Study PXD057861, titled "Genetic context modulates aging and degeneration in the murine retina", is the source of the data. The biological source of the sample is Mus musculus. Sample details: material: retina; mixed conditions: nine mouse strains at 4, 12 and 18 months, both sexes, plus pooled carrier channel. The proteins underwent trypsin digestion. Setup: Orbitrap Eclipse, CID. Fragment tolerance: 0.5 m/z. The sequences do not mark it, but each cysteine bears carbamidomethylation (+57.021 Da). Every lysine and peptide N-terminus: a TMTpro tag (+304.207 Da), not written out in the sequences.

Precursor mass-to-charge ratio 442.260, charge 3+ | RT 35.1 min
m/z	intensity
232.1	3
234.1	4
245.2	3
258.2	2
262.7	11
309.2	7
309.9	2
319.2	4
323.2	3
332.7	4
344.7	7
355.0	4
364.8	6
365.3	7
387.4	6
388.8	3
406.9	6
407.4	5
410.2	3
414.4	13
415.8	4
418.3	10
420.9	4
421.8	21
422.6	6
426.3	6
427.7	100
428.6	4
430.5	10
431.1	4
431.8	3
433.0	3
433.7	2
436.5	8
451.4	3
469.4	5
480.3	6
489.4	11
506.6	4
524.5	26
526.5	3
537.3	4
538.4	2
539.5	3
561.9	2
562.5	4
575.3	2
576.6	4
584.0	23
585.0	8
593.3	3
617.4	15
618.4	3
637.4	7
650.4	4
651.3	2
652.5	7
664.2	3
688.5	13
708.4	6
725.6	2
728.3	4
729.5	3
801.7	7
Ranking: {"ALQLAHDPR": "low", "ALQALHDPR": "very low"}
Two adjacent residues could be the other way round.
Measured neutral mass: 1323.758 Da
Peak identities (first sequence): 262.7 y4++, 387.4 y3, 436.5 precursor-H2O+++, 489.4 b2, 524.5 y4, 617.4 b3, 618.4 b3 isotope, 708.4 y6, 801.7 b5